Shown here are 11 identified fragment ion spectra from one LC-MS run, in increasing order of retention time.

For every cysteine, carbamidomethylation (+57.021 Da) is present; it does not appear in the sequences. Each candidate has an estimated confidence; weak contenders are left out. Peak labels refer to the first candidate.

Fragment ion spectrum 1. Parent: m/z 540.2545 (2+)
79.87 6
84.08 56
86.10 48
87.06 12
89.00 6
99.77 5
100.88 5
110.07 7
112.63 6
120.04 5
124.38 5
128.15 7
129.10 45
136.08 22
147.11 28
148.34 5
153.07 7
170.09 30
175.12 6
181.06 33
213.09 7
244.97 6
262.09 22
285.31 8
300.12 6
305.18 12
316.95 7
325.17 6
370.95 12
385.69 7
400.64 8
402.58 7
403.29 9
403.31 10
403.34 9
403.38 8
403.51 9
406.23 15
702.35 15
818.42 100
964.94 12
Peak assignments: 147.11 y_1 | 305.18 y_3 | 406.23 y_4 | 818.42 y_8 | 262.09 b_2 | 129.10 y_1-H2O | 87.06 a_1 | 300.12 internal PDS | 84.08 imm. K-NH3 | 86.10 imm. L/I
Peptide call: NM(+15.99)PDSLTSAK [90%]
Modified residues: oxidation on M2
Intensity explained: 54%
Observed mass: 1078.494 Da

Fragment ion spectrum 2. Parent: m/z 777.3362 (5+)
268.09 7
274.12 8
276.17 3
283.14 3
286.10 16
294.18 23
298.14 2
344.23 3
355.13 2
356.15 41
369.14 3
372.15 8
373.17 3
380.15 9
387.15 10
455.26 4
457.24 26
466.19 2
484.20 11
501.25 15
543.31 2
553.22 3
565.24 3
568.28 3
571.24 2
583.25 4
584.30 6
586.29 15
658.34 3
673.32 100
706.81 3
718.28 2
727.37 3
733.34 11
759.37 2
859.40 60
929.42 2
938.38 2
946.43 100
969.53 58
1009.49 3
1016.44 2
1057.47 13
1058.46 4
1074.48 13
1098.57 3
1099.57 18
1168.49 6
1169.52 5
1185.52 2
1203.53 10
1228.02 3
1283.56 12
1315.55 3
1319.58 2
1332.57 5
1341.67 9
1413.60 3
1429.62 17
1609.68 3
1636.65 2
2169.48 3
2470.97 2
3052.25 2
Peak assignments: 294.18 y_2 | 457.24 y_3 | 586.29 y_4 | 673.32 y_5 | 859.40 y_6 | 946.43 y_7 | 1074.48 y_8 | 1203.53 y_9 | 1332.57 y_10 | 1429.62 y_11 | 276.17 y_2-H2O | 568.28 y_4-H2O | 1057.47 y_8-NH3 | 1185.52 y_9-H2O | 1315.55 y_10-NH3 | 706.81 y_11-NH3++ | 286.10 b_3-H2O | 387.15 b_4-H2O | 274.12 internal SW | 298.14 internal APE | 356.15 internal PEE | 373.17 internal EDK | 380.15 internal SEY | 484.20 internal PEEQ | 571.24 internal PEEQS
Peptide call: DSTTDEDKENEKQDHVGTEHSAPEEQSWSEYFK [90%]
Modified residues: none
Intensity explained: 68%
From protein: Glucosidase II subunit alpha (G4M039)
Residues: 214-246
Observed mass: 3881.645 Da

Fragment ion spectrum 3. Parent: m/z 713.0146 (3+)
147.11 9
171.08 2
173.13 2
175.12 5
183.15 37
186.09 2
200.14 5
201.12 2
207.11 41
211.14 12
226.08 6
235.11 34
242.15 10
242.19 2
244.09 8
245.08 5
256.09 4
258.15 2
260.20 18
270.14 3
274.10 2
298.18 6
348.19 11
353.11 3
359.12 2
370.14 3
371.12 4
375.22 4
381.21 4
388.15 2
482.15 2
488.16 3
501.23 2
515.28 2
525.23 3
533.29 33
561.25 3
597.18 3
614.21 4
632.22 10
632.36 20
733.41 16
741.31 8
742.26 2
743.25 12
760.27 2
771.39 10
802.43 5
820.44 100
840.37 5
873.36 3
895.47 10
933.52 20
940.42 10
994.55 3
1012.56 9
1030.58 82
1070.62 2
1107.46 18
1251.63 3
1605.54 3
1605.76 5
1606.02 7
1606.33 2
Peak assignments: 147.11 y_1 | 260.20 y_2 | 375.22 y_3 | 533.29 y_5 | 632.36 y_6 | 733.41 y_7 | 820.44 y_8 | 933.52 y_9 | 1030.58 y_10 | 235.11 b_2 | 348.19 b_3 | 1107.46 b_10 | 242.19 y_2-H2O | 515.28 y_5-H2O | 258.15 y_5-H2O++ | 802.43 y_8-H2O | 1012.56 y_10-H2O | 207.11 a_2 | 173.13 internal IS-CO | 183.15 internal PI-CO | 186.09 internal QG | 201.12 internal IS | 211.14 internal PI | 226.08 internal EN-H2O | 242.15 internal IQ | 244.09 internal EN | 245.08 internal DE | 256.09 internal GTD-H2O | 274.10 internal GTD | 298.18 internal PIS | 359.12 internal DEN | 388.15 internal QGSD | 488.16 internal DENE
Peptide call: SFIQGSDENEPISTVGTDLK [99%]
Modified residues: none
Intensity explained: 79%
From protein: Rab, putative (A0A3Q0KSM1)
Residues: 39-58
Observed mass: 2136.022 Da

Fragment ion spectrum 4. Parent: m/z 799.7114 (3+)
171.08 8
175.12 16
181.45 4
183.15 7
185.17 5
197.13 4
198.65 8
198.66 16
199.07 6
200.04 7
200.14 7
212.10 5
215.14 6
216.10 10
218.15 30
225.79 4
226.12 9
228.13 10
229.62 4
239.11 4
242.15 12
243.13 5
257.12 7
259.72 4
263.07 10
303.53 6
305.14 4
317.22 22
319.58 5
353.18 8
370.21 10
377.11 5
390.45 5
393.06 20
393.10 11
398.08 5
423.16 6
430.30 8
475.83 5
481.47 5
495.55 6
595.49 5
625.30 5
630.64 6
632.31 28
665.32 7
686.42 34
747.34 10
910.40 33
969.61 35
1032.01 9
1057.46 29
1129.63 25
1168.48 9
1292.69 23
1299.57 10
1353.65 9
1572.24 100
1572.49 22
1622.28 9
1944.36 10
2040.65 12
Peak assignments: 218.15 y_2 | 317.22 y_3 | 430.30 y_4 | 686.42 y_6 | 969.61 y_9 | 1129.63 y_10 | 1292.69 y_11 | 200.14 y_2-H2O | 171.08 b_2-H2O | 370.21 internal IQQ | 377.11 internal M(+15.99)DN
Peptide call: TSM(+15.99)DNSTTNHYCGLIQQLVAK [90%]
Modified residues: oxidation on M3
Intensity explained: 27%
From protein: Dynein light chain roadblock (Q15ET8)
Residues: 32-52
Observed mass: 2396.112 Da

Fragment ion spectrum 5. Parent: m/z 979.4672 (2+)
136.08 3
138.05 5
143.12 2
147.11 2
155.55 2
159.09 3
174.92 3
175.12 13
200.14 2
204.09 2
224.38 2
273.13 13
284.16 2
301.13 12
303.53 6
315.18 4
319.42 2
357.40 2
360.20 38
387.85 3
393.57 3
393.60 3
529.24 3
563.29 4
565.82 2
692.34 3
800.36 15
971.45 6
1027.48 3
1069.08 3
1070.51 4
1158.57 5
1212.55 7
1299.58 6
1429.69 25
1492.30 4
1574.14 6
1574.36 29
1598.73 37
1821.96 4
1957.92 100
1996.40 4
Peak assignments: 175.12 y_1 | 360.20 y_4 | 800.36 y_8 | 1429.69 y_13 | 301.13 b_2 | 529.24 b_4 | 1158.57 b_9 | 1598.73 b_13 | 1212.55 y_11-NH3 | 1299.58 y_12-NH3 | 273.13 a_2 | 1957.92 parent | 159.09 imm. W
Peptide call: NWIDLSWSRPNNDGGAR [90%]
Modified residues: none
Intensity explained: 70%
Observed mass: 1956.920 Da

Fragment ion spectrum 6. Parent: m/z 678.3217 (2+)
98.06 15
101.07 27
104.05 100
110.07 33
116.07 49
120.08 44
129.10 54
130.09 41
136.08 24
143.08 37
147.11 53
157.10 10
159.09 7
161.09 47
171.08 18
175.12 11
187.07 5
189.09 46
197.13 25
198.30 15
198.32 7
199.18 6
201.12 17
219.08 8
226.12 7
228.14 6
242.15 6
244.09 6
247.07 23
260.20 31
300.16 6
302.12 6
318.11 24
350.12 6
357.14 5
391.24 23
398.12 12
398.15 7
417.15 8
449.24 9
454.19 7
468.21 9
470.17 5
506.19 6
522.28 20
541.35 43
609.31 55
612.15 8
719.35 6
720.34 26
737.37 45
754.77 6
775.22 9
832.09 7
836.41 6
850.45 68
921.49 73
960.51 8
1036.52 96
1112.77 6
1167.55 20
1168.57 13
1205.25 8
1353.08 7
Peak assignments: 147.11 y_1 | 260.20 y_2 | 391.24 y_3 | 522.28 y_4 | 609.31 y_5 | 737.37 y_6 | 850.45 y_7 | 921.49 y_8 | 1036.52 y_9 | 1167.55 y_10 | 189.09 b_2 | 506.19 b_5 | 129.10 y_1-H2O | 130.09 y_1-NH3 | 719.35 y_6-H2O | 720.34 y_6-NH3 | 171.08 b_2-H2O | 302.12 b_3-H2O | 417.15 b_4-H2O | 161.09 a_2 | 187.07 internal DA | 219.08 internal SM | 242.15 internal LQ | 247.07 internal MD | 300.16 internal DAL | 318.11 internal MDA | 350.12 internal SMM | 101.07 imm. Q | 104.05 imm. M
Peptide call: STMDALQSMMLK [99%]
Modified residues: none
Intensity explained: 66%
From protein: Calpain catalytic domain-containing protein (A0A5K4F2L7)
Residues: 619-630
Observed mass: 1354.629 Da

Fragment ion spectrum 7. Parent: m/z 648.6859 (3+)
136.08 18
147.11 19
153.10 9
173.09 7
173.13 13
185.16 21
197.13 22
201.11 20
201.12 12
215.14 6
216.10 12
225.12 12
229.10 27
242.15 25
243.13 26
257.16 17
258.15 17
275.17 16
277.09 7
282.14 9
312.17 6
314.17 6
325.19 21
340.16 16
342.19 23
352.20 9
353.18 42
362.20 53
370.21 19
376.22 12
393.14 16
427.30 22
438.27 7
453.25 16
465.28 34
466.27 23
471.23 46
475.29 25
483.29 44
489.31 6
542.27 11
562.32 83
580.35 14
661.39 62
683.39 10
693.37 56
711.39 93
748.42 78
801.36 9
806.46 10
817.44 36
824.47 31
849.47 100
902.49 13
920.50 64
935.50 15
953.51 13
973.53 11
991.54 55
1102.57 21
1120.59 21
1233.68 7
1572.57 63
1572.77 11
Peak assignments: 147.11 y_1 | 275.17 y_2 | 362.20 y_3 | 475.29 y_4 | 562.32 y_5 | 661.39 y_6 | 748.42 y_7 | 849.47 y_8 | 920.50 y_9 | 991.54 y_10 | 1120.59 y_11 | 1233.68 y_12 | 242.15 b_2 | 370.21 b_4 | 483.29 b_5 | 580.35 b_6 | 711.39 b_7 | 824.47 b_8 | 953.51 b_9 | 257.16 y_2-H2O | 258.15 y_2-NH3 | 173.09 y_3-NH3++ | 902.49 y_9-H2O | 973.53 y_10-H2O | 1102.57 y_11-H2O | 225.12 b_2-NH3 | 282.14 b_3-NH3 | 352.20 b_4-H2O | 353.18 b_4-NH3 | 465.28 b_5-H2O | 466.27 b_5-NH3 | 693.37 b_7-H2O | 806.46 b_8-H2O | 935.50 b_9-H2O | 683.39 a_7 | 173.13 internal SL-CO | 201.11 internal PM-CO | 201.12 internal SL | 215.14 internal LE-CO | 216.10 internal SQ | 229.10 internal PM | 243.13 internal LE | 314.17 internal LEA | 342.19 internal LPM | 471.23 internal PMLE | 542.27 internal PMLEA
Peptide call: QLGALPMLEAATSVSLSQK [99%]
Modified residues: none
Intensity explained: 81%
From protein: dihydropyrimidinase (A0A3Q0KI64)
Residues: 191-209
Observed mass: 1943.036 Da

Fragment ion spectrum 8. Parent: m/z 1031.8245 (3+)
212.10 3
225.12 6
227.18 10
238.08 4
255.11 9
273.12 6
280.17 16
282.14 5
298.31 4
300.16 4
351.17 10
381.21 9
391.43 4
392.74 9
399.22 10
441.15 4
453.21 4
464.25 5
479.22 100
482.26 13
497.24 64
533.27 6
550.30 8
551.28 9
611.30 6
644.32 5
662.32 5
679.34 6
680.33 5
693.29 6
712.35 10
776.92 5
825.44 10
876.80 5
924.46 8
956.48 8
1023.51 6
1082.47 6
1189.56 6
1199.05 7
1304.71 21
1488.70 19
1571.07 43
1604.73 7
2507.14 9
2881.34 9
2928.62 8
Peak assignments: 482.26 y_4 | 611.30 y_5 | 712.35 y_6 | 825.44 y_7 | 956.48 y_8 | 1488.70 y_13 | 1199.05 y_21++ | 225.12 b_2 | 282.14 b_3 | 497.24 b_5 | 464.25 y_4-H2O | 479.22 b_5-H2O | 679.34 b_7-H2O | 680.33 b_7-NH3 | 255.11 internal GNT-H2O | 273.12 internal GNT | 300.16 internal TPT | 399.22 internal TVTP
Peptide call: (-17.03)-QIGNTVTPTVTFTM(+15.99)DGDKMTMLTESTFK [85%] / another sequence or form [15%]
Modified residues: cyclisation to pyroglutamate on the N-terminus and oxidation on M14
Intensity explained: 54%
From protein: 14 kDa fatty acid-binding protein (P29498)
Residues: 31-58
Observed mass: 3092.452 Da

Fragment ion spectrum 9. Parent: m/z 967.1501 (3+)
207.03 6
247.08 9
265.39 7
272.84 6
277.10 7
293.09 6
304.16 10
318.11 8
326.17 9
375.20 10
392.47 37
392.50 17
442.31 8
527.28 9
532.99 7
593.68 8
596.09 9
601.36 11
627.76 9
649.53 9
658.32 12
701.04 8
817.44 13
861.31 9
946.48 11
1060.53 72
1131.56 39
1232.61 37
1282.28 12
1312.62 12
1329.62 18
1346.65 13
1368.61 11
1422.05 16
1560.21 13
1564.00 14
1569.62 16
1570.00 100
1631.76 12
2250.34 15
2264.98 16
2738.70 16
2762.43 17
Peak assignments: 304.16 y_2 | 375.20 y_3 | 601.36 y_5 | 817.44 y_7 | 946.48 y_8 | 1060.53 y_9 | 1131.56 y_10 | 1232.61 y_11 | 1346.65 y_12 | 318.11 b_3 | 658.32 b_7 | 1329.62 y_12-NH3 | 326.17 internal PVE
Peptide call: AMDIGLGLSAPVEADLNTANESELLAER [90%]
Modified residues: none
Intensity explained: 37%
From protein: KH_dom_type_1 domain-containing protein (A0A5K4F1D6)
Residues: 264-291
Observed mass: 2898.428 Da

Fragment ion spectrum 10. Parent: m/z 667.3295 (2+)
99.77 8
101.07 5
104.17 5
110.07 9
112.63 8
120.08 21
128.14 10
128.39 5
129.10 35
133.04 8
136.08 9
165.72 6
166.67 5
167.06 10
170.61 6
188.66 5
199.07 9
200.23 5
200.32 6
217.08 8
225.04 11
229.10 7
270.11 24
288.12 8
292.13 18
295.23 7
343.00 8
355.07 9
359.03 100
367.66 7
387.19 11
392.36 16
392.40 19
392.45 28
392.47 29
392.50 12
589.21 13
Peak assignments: 292.13 y_2 | 217.08 b_2 | 288.12 b_3 | 387.19 b_4 | 199.07 b_2-H2O | 270.11 b_3-H2O | 101.07 imm. Q | 133.04 imm. C(cam)
Peptide call: DTAVLQWEVCI [90%]
Modified residues: only the fixed ones
Intensity explained: 18%
Observed mass: 1332.644 Da

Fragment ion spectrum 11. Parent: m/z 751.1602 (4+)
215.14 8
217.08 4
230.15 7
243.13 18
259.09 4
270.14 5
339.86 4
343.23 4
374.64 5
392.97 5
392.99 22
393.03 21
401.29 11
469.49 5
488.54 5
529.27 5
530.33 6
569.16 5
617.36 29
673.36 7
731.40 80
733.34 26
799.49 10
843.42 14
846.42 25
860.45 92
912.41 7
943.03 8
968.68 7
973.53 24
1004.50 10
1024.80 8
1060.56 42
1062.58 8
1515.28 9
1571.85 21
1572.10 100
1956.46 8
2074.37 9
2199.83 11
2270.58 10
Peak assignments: 401.29 y_3 | 530.33 y_4 | 617.36 y_5 | 731.40 y_6 | 860.45 y_7 | 973.53 y_8 | 1060.56 y_9 | 230.15 b_2 | 343.23 b_3 | 799.49 b_7 | 843.42 y_7-NH3 | 215.14 internal LT | 217.08 internal SE | 243.13 internal LE
Peptide call: TKLTLEIKDLQSEIESLSLENSELIR [90%]
Modified residues: none
Intensity explained: 49%
Observed mass: 3000.612 Da

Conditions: Source organism: Schistosoma mansoni. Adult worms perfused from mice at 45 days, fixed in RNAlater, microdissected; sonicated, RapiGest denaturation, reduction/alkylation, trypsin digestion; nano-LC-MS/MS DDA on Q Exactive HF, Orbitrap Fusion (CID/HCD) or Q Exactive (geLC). Proteins were proteolysed with trypsin.